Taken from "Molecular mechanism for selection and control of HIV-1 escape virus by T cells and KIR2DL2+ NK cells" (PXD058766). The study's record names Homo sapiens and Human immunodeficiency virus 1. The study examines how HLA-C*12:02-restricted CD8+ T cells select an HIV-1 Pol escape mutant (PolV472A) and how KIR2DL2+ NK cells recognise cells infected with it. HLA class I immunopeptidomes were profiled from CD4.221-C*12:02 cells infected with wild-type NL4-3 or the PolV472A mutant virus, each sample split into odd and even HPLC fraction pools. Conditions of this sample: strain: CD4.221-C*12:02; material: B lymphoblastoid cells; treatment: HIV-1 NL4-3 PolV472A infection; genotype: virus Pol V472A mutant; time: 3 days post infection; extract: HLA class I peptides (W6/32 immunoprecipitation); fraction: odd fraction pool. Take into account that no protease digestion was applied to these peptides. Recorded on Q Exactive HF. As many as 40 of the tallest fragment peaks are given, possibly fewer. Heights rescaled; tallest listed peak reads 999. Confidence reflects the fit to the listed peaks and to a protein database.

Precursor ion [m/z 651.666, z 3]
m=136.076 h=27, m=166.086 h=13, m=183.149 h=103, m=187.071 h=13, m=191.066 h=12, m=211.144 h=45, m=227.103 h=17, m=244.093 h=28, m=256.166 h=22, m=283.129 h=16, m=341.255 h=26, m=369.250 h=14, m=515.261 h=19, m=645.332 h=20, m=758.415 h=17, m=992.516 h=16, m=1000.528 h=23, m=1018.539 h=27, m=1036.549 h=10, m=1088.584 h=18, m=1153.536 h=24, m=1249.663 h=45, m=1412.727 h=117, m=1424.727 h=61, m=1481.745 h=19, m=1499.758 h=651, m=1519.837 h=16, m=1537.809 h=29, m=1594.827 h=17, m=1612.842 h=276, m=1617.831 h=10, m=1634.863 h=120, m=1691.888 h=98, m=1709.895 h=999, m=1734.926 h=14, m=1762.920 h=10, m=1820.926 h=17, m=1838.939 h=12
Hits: {"GGEPLSYTRFSLARQVDG": 0.99}
Backbone bonds with an ion: 10 of 17; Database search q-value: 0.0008; From protein: Transferrin receptor protein 1 (TFRC, P02786); Location: 14-31; Protein's organism: Homo sapiens; Neutral mass: 1951.976 Da
Ion assignments: 191.066 = y(2), 645.332 = y(6), 758.415 = y(7), 992.516 = y(9), 1249.663 = y(11), 1412.727 = y(12), 1499.758 = y(13), 1612.842 = y(14), 1709.895 = y(15), 1838.939 = y(16), 244.093 = b(3), 1762.920 = b(16), 1481.745 = y(13)-H2O, 1594.827 = y(14)-H2O, 1691.888 = y(15)-H2O, 1820.926 = y(16)-H2O, 1734.926 = a(16), 183.149 = internal-PL-CO, 187.071 = internal-GE, 211.144 = internal-PL, 227.103 = internal-EP, 136.076 = imm Y